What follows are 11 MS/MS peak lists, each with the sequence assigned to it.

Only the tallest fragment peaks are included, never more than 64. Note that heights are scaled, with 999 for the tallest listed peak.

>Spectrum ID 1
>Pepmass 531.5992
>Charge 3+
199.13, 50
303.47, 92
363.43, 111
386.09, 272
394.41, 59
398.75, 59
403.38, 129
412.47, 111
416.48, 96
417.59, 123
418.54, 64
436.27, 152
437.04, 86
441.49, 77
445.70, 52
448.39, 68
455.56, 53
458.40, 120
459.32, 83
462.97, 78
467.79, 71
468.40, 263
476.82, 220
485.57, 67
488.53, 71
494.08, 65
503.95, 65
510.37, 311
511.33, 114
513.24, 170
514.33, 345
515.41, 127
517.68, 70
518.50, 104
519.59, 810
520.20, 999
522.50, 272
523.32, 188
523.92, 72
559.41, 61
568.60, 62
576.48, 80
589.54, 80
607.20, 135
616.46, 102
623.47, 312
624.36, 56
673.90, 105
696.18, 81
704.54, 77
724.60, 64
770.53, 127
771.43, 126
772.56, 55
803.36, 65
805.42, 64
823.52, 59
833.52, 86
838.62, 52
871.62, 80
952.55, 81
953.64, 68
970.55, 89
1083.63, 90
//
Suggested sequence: AGTEVTYTFIFSEK, probability 99%
Peak labels: y3 = 363.43, y6++ = 386.09, b8-H2O++ = 403.38, b8++ = 412.47, y7++ = 436.27, b5 = 458.40, b9-H2O++ = 476.82, y4 = 510.37, y4 13C = 511.33, b6 = 559.41, y9++ = 568.60, y5 = 623.47, y5 13C = 624.36, y6 = 770.53, b8-H2O = 805.42, b8 = 823.52, y7 = 871.62, b9-H2O = 952.55, b9 = 970.55, b10 = 1083.63

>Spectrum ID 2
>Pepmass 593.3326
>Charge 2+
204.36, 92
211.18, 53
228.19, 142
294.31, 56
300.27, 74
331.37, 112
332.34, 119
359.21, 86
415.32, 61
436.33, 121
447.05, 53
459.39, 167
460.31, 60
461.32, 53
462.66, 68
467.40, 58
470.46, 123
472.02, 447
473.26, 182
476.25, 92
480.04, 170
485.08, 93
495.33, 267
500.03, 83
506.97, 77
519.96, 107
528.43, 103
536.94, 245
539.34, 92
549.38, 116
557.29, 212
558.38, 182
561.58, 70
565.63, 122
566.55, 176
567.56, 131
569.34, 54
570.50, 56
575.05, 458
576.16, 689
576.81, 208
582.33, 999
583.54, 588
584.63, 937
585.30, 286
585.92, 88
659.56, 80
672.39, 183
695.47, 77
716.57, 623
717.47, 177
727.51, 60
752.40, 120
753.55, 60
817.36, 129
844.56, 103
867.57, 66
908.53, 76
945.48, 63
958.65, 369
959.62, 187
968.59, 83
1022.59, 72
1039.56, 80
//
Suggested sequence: INNQGSIQLAK, probability 99%
Peak labels: b2-NH3 = 211.18, b2 = 228.19, y3 = 331.37, y4 = 459.39, y4 13C = 460.31, b4 = 470.46, y9++ = 480.04, y10++ = 536.94, p-H2O++ = 584.63, y6 = 659.56, y7 = 716.57, y7 13C = 717.47, b7 = 727.51, y8 = 844.56, y9 = 958.65, y9 13C = 959.62, b9 = 968.59, b10-NH3 = 1022.59, b10 = 1039.56

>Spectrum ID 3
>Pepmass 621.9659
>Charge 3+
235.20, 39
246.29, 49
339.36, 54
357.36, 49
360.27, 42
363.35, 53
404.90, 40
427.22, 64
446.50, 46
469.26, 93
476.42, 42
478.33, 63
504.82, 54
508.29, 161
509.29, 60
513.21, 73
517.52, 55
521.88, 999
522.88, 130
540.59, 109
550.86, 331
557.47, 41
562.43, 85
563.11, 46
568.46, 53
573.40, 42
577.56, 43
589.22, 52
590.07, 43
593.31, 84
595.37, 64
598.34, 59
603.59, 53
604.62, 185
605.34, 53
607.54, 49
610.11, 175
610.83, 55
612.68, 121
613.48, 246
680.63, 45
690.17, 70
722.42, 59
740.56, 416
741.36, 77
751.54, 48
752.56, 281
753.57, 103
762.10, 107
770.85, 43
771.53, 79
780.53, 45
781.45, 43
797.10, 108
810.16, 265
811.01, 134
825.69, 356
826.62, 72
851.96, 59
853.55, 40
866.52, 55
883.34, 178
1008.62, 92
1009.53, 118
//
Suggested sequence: VDGITGLRDESDKDGMR, probability 99%
Peak labels: y8++ = 469.26, y4 = 478.33, y15+++ = 550.86, y10++ = 604.62, y13++ = 740.56, b14++ = 751.54, y14++ = 797.10, y15++ = 825.69, y16++ = 883.34

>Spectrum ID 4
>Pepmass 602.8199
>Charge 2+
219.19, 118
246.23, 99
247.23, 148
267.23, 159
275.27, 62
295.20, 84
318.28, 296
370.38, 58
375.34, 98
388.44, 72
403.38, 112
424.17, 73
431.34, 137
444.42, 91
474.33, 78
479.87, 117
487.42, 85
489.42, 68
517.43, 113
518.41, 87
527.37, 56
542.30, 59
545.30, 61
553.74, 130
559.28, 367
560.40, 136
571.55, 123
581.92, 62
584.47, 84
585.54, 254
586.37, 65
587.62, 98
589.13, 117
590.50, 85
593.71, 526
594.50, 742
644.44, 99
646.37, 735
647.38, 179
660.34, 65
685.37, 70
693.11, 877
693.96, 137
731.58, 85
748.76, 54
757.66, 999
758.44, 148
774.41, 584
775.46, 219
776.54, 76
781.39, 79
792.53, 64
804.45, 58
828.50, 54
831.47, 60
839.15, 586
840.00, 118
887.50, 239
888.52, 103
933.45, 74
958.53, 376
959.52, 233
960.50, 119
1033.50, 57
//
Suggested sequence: VFALQGDVEAR, probability 99%
Peak labels: a2 = 219.19, y2 = 246.23, b2 = 247.23, y5++ = 295.20, b3 = 318.28, y3 = 375.34, a4 = 403.38, b4 = 431.34, y8++ = 444.42, y4 = 474.33, y9++ = 479.87, b5-NH3 = 542.30, b5 = 559.28, b5 13C = 560.40, p-H2O++ = 593.71, y6 = 646.37, y6 13C = 647.38, y7 = 774.41, y7 13C = 775.46, y8 = 887.50, y8 13C = 888.52, y9 = 958.53

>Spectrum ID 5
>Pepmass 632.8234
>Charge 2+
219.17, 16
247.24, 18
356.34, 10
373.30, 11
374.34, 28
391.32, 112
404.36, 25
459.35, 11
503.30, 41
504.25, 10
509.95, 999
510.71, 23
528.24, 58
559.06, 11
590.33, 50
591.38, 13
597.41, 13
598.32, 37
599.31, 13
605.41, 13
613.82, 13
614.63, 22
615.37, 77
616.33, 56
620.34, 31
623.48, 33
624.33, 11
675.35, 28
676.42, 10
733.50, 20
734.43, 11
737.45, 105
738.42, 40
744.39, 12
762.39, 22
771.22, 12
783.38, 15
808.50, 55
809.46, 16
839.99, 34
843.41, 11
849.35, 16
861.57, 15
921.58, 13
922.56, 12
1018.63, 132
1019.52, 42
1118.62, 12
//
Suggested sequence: DMPLAFSVWAK, probability 99%
Peak labels: y3 = 404.36, y4 = 503.30, y4 13C = 504.25, y9++ = 509.95, b5 = 528.24, y5 = 590.33, y5 13C = 591.38, b6 = 675.35, b6 13C = 676.42, y6 = 737.45, y6 13C = 738.42, b7 = 762.39, y7 = 808.50, y7 13C = 809.46, y9 = 1018.63, b10 = 1118.62

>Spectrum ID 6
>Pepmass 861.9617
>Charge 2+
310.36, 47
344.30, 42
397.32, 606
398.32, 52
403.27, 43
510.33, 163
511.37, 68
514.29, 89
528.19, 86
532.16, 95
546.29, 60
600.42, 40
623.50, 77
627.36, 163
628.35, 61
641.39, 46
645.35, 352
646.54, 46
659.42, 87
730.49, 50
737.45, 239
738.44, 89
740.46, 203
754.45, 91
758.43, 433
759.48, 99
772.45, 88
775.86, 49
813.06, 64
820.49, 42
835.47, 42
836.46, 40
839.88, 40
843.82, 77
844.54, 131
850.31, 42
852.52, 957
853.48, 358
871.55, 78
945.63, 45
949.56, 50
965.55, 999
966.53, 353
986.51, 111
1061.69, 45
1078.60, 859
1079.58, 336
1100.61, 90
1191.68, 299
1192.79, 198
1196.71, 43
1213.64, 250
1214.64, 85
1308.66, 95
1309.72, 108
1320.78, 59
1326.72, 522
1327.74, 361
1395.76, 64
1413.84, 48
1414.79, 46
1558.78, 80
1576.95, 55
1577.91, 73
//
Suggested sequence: VSDTEIILDNILSYK, probability 99%
Peak labels: y2 = 310.36, y3 = 397.32, y3 13C = 398.32, b4 = 403.27, y4 = 510.33, y4 13C = 511.37, b5-H2O = 514.29, b5 = 532.16, y5 = 623.50, b6-H2O = 627.36, b6-H2O 13C = 628.35, b6 = 645.35, b6 13C = 646.54, a7 = 730.49, y6 = 737.45, y6 13C = 738.44, b7-H2O = 740.46, b7 = 758.43, b7 13C = 759.48, y7-NH3 = 835.47, y7 = 852.52, b8 = 871.55, y8 = 965.55, y8 13C = 966.53, b9 = 986.51, y9-NH3 = 1061.69, y9 = 1078.60, y9 13C = 1079.58, b10 = 1100.61, y10 = 1191.68, y10 13C = 1192.79, b11-NH3 = 1196.71, b11 = 1213.64, b11 13C = 1214.64, b12-H2O = 1308.66, b12-NH3 = 1309.72, y11 = 1320.78, b12 = 1326.72, b12 13C = 1327.74, b13-H2O = 1395.76, b13 = 1413.84, b13 13C = 1414.79, b14-H2O = 1558.78, b14 = 1576.95

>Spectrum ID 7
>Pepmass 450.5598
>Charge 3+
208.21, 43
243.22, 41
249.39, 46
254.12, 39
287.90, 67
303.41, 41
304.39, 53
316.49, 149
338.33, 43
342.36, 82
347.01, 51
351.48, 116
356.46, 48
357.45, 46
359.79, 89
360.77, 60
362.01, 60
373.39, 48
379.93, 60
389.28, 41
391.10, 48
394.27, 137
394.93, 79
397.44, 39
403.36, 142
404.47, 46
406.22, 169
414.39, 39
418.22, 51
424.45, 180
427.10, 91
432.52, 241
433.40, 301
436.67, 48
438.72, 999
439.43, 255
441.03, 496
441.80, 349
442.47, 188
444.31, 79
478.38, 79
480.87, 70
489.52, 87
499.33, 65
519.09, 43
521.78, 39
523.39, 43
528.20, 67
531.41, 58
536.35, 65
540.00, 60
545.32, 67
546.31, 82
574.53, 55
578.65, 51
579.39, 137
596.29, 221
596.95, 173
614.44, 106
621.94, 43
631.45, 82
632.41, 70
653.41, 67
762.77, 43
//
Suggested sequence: GTLTTASSGANQNK, probability 99%
Peak labels: y6++ or b7++ = 316.49, b8-H2O++ or y7-NH3++ = 351.48, y7++ = 359.79, y3 = 389.28, y8-H2O++ = 394.27, y8++ = 403.36, b10++ = 424.45, y9++ = 438.72, y10++ = 489.52, y12++ = 596.29, y6-NH3 or b7-H2O = 614.44, y6 = 631.45

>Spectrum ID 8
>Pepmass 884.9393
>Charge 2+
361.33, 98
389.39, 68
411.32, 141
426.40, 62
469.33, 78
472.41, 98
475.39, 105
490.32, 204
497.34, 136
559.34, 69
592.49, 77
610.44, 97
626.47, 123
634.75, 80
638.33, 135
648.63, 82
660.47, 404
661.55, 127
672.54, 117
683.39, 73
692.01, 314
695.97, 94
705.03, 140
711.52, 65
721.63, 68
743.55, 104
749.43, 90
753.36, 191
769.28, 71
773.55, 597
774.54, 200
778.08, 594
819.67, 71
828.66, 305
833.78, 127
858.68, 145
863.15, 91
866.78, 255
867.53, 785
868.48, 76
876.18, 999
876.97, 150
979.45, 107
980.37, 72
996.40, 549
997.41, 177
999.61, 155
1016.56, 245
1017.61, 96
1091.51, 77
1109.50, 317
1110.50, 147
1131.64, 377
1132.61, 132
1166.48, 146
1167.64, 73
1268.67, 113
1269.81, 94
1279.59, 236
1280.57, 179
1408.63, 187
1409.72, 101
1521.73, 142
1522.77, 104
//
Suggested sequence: LTGDNHDQDIGIEITK, probability 99%
Peak labels: y3 = 361.33, y4 = 490.32, y11++ = 634.75, b6 = 638.33, y6 = 660.47, y6 13C = 661.55, y12++ = 692.01, b13++ = 705.03, y13++ = 749.43, b7 = 753.36, y7 = 773.55, y7 13C = 774.54, y14++ = 778.08, y15++ = 828.66, p-H2O++ = 876.18, b9-NH3 = 979.45, b9-NH3 13C = 980.37, b9 = 996.40, b9 13C = 997.41, y9-NH3 = 999.61, y9 = 1016.56, y9 13C = 1017.61, b10-H2O = 1091.51, b10 = 1109.50, b10 13C = 1110.50, y10 = 1131.64, y10 13C = 1132.61, b11 = 1166.48, b11 13C = 1167.64, y11 = 1268.67, y11 13C = 1269.81, b12 = 1279.59, b12 13C = 1280.57, b13 = 1408.63, b13 13C = 1409.72, b14 = 1521.73, b14 13C = 1522.77

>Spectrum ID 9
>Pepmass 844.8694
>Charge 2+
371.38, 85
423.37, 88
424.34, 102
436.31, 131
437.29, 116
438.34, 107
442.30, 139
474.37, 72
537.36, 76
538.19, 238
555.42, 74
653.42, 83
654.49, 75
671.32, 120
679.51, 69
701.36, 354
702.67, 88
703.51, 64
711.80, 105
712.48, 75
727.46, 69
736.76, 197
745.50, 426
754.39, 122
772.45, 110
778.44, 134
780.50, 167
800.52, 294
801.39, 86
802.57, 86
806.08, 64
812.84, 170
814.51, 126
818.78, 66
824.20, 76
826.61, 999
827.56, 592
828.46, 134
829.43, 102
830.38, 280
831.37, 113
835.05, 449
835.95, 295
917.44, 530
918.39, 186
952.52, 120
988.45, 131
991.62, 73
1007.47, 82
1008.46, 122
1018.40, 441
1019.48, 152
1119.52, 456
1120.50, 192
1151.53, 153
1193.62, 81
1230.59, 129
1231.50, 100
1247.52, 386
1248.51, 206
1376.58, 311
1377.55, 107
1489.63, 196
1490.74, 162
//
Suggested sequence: AQLEQTTSEYDM(+15.99)EK, probability 99%
Peak labels: y3 = 423.37, b4-H2O = 424.34, b4 = 442.30, y4 = 538.19, b6-H2O = 653.42, b6 = 671.32, y5 = 701.36, y12++ = 745.50, b7-H2O = 754.39, b7 = 772.45, y13-H2O++ = 800.52, y6 = 830.38, y6 13C = 831.37, y7 = 917.44, y7 13C = 918.39, b9 = 988.45, y8 = 1018.40, y8 13C = 1019.48, y9 = 1119.52, y9 13C = 1120.50, b10 = 1151.53, y10 = 1247.52, y10 13C = 1248.51, y11 = 1376.58, y11 13C = 1377.55, y12 = 1489.63, y12 13C = 1490.74

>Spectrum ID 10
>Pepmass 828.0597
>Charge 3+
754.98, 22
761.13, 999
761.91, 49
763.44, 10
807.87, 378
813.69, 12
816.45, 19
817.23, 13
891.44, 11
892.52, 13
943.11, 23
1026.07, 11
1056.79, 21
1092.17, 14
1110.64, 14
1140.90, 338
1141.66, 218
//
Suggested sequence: TTPANIEEFLKESMENGDSLEK, probability 90%
Peak labels: y20+++ = 761.13, y16++ = 943.11, y18++ = 1056.79, y20++ = 1140.90

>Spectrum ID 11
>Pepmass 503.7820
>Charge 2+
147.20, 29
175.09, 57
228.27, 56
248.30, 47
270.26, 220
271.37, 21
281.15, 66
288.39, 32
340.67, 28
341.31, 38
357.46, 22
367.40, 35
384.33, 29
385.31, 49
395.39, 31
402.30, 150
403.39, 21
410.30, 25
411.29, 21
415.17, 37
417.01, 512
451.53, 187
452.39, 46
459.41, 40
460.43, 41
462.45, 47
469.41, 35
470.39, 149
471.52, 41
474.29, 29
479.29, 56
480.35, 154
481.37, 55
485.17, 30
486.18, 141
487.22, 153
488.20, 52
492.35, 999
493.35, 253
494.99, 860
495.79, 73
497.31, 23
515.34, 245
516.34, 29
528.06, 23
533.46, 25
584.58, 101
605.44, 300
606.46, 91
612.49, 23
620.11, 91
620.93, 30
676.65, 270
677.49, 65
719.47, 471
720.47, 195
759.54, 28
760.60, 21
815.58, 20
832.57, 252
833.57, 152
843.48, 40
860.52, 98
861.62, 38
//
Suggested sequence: SSLNLPFTK, probability 99%
Peak labels: b2 = 175.09, y2 = 248.30, b3-H2O = 270.26, b4-H2O = 384.33, b4-NH3 = 385.31, y3 = 395.39, b4 = 402.30, b4 13C = 403.39, y7++ = 417.01, y8-H2O++ = 451.53, y4-H2O = 474.29, y4 = 492.35, y4 13C = 493.35, p-H2O++ = 494.99, b5-H2O = 497.31, b5 = 515.34, b5 13C = 516.34, y5 = 605.44, y5 13C = 606.46, b6 = 612.49, y6 = 719.47, y6 13C = 720.47, b7 = 759.54, y7-NH3 = 815.58, y7 = 832.57, y7 13C = 833.57, b8-NH3 = 843.48, b8 = 860.52, b8 13C = 861.62

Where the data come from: Species listed for the study: Bathymodiolus thermophilus and Bathymodiolus azoricus. The sample: material: gill tissue. Digestion protease: trypsin. Fragment m/z values are accurate only to about 0.5.